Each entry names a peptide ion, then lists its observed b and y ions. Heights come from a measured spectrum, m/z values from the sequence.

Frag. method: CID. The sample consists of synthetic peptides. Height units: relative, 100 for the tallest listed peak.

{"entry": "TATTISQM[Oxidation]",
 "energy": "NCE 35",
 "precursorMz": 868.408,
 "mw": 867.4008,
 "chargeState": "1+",
 "msms": [
  {"mz": 294.112, "intensity": 14, "assignment": "y2"},
  {"mz": 375.187, "intensity": 1, "assignment": "b4"},
  {"mz": 381.144, "intensity": 100, "assignment": "y3"},
  {"mz": 488.271, "intensity": 30, "assignment": "b5"},
  {"mz": 494.228, "intensity": 26, "assignment": "y4"},
  {"mz": 575.304, "intensity": 7, "assignment": "b6"},
  {"mz": 595.276, "intensity": 30, "assignment": "y5"},
  {"mz": 696.323, "intensity": 67, "assignment": "y6"},
  {"mz": 703.362, "intensity": 47, "assignment": "b7"},
  {"mz": 767.360, "intensity": 3, "assignment": "y7"}
]}

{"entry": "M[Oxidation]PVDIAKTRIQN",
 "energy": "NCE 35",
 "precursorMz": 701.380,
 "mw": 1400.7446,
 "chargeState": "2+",
 "msms": [
  {"mz": 245.095, "intensity": 12, "assignment": "b2"},
  {"mz": 344.164, "intensity": 18, "assignment": "b3"},
  {"mz": 459.191, "intensity": 29, "assignment": "b4"},
  {"mz": 472.288, "intensity": 12, "assignment": "y8++"},
  {"mz": 514.781, "intensity": 6, "assignment": "b9++"},
  {"mz": 529.801, "intensity": 12, "assignment": "y9++"},
  {"mz": 530.305, "intensity": 35, "assignment": "y4"},
  {"mz": 571.324, "intensity": 12, "assignment": "b10++"},
  {"mz": 572.275, "intensity": 29, "assignment": "b5"},
  {"mz": 579.336, "intensity": 35, "assignment": "y10++"},
  {"mz": 627.862, "intensity": 24, "assignment": "y11++"},
  {"mz": 631.352, "intensity": 76, "assignment": "y5"},
  {"mz": 635.353, "intensity": 65, "assignment": "b11++"},
  {"mz": 643.312, "intensity": 24, "assignment": "b6"},
  {"mz": 759.447, "intensity": 59, "assignment": "y6"},
  {"mz": 771.407, "intensity": 12, "assignment": "b7"},
  {"mz": 830.484, "intensity": 100, "assignment": "y7"},
  {"mz": 943.568, "intensity": 53, "assignment": "y8"},
  {"mz": 1028.556, "intensity": 12, "assignment": "b9"},
  {"mz": 1058.595, "intensity": 65, "assignment": "y9"},
  {"mz": 1141.640, "intensity": 18, "assignment": "b10"},
  {"mz": 1157.664, "intensity": 12, "assignment": "y10"}
]}

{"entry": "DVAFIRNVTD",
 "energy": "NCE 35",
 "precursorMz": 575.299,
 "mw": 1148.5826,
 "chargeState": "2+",
 "msms": [
  {"mz": 215.103, "intensity": 7, "assignment": "b2"},
  {"mz": 235.092, "intensity": 19, "assignment": "y2"},
  {"mz": 286.140, "intensity": 9, "assignment": "b3"},
  {"mz": 334.161, "intensity": 1, "assignment": "y3"},
  {"mz": 408.722, "intensity": 3, "assignment": "b7++"},
  {"mz": 433.208, "intensity": 11, "assignment": "b4"},
  {"mz": 448.204, "intensity": 3, "assignment": "y4"},
  {"mz": 458.256, "intensity": 17, "assignment": "b8++"},
  {"mz": 468.251, "intensity": 11, "assignment": "y8++"},
  {"mz": 508.780, "intensity": 100, "assignment": "b9++"},
  {"mz": 517.785, "intensity": 2, "assignment": "y9++"},
  {"mz": 546.292, "intensity": 13, "assignment": "b5"},
  {"mz": 604.305, "intensity": 15, "assignment": "y5"},
  {"mz": 702.393, "intensity": 7, "assignment": "b6"},
  {"mz": 717.389, "intensity": 23, "assignment": "y6"},
  {"mz": 816.436, "intensity": 2, "assignment": "b7"},
  {"mz": 864.457, "intensity": 14, "assignment": "y7"},
  {"mz": 915.505, "intensity": 46, "assignment": "b8"},
  {"mz": 935.495, "intensity": 14, "assignment": "y8"},
  {"mz": 1016.552, "intensity": 2, "assignment": "b9"}
]}

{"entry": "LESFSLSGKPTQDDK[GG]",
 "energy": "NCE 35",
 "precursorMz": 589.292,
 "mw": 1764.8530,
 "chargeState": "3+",
 "msms": [
  {"mz": 243.134, "intensity": 19, "assignment": "b2"},
  {"mz": 261.156, "intensity": 5, "assignment": "y1"},
  {"mz": 330.166, "intensity": 3, "assignment": "b3"},
  {"mz": 376.183, "intensity": 3, "assignment": "y2"},
  {"mz": 409.188, "intensity": 2, "assignment": "y6++"},
  {"mz": 473.235, "intensity": 2, "assignment": "y7++"},
  {"mz": 475.253, "intensity": 1, "assignment": "b9++"},
  {"mz": 477.234, "intensity": 1, "assignment": "b4"},
  {"mz": 491.210, "intensity": 2, "assignment": "y3"},
  {"mz": 501.746, "intensity": 6, "assignment": "y8++"},
  {"mz": 545.262, "intensity": 20, "assignment": "y9++"},
  {"mz": 564.266, "intensity": 8, "assignment": "b5"},
  {"mz": 601.804, "intensity": 5, "assignment": "y10++"},
  {"mz": 645.320, "intensity": 17, "assignment": "y11++"},
  {"mz": 677.350, "intensity": 2, "assignment": "b6"},
  {"mz": 695.846, "intensity": 3, "assignment": "b13++"},
  {"mz": 718.854, "intensity": 6, "assignment": "y12++"},
  {"mz": 720.316, "intensity": 1, "assignment": "y5"},
  {"mz": 753.360, "intensity": 23, "assignment": "b14++"},
  {"mz": 762.370, "intensity": 100, "assignment": "y13++"},
  {"mz": 817.369, "intensity": 14, "assignment": "y6"},
  {"mz": 826.892, "intensity": 21, "assignment": "y14++"}
]}

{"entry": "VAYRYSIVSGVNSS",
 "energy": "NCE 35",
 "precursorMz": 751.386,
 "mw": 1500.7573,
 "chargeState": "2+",
 "msms": [
  {"mz": 307.125, "intensity": 8, "assignment": "y3"},
  {"mz": 427.232, "intensity": 3, "assignment": "b7++"},
  {"mz": 463.215, "intensity": 5, "assignment": "y5"},
  {"mz": 490.277, "intensity": 5, "assignment": "b4"},
  {"mz": 548.793, "intensity": 2, "assignment": "b10++"},
  {"mz": 550.247, "intensity": 37, "assignment": "y6"},
  {"mz": 584.801, "intensity": 4, "assignment": "y11++"},
  {"mz": 598.327, "intensity": 6, "assignment": "b11++"},
  {"mz": 649.315, "intensity": 30, "assignment": "y7"},
  {"mz": 653.341, "intensity": 4, "assignment": "b5"},
  {"mz": 655.349, "intensity": 15, "assignment": "b12++"},
  {"mz": 666.333, "intensity": 8, "assignment": "y12++"},
  {"mz": 698.865, "intensity": 40, "assignment": "b13++"},
  {"mz": 701.852, "intensity": 2, "assignment": "y13++"},
  {"mz": 740.373, "intensity": 3, "assignment": "b6"},
  {"mz": 762.399, "intensity": 3, "assignment": "y8"},
  {"mz": 849.431, "intensity": 3, "assignment": "y9"},
  {"mz": 853.457, "intensity": 47, "assignment": "b7"},
  {"mz": 952.525, "intensity": 100, "assignment": "b8"},
  {"mz": 1012.495, "intensity": 3, "assignment": "y10"},
  {"mz": 1039.557, "intensity": 26, "assignment": "b9"},
  {"mz": 1096.579, "intensity": 9, "assignment": "b10"},
  {"mz": 1168.596, "intensity": 1, "assignment": "y11"},
  {"mz": 1195.647, "intensity": 44, "assignment": "b11"},
  {"mz": 1309.690, "intensity": 3, "assignment": "b12"}
]}